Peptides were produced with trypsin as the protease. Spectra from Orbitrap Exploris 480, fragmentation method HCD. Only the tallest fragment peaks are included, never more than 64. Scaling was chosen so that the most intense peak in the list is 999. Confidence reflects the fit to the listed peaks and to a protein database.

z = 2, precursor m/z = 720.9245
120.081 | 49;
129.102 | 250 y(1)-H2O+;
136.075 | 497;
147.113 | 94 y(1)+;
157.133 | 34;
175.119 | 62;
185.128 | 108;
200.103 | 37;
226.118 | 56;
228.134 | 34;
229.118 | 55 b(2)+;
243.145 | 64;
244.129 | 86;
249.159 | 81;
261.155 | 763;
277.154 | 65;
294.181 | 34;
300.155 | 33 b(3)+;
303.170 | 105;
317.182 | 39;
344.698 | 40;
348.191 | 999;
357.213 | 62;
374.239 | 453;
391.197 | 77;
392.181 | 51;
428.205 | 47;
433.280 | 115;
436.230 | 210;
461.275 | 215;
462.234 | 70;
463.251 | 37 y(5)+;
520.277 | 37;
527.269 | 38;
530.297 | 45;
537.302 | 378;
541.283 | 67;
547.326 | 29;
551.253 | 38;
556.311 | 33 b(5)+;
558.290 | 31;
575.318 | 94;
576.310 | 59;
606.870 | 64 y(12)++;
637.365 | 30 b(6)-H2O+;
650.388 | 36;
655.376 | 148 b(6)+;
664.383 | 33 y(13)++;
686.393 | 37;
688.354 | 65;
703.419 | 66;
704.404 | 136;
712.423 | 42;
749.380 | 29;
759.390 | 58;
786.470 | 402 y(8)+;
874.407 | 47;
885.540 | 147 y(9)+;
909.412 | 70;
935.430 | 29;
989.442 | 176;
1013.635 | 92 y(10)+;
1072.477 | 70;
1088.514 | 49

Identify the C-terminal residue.
K (lysine).

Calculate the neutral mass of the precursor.
1439.834 Da, where the mass equals 2 times (m/z − 1.00728).

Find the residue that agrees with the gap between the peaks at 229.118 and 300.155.
It works out to 71.037, which fits alanine (A) (residue mass 71.037).

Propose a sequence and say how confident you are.
LDAQKVPILGTSAK - 0.99

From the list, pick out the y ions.
y1, y5, y8, y9, y10, y12 and y13.

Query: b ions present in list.
b2, b3, b5 and b6.

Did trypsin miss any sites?
Missed cleavage count: 1; located after K5.

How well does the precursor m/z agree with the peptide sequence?
-0.2 ppm, based on a calculated m/z of 720.9247.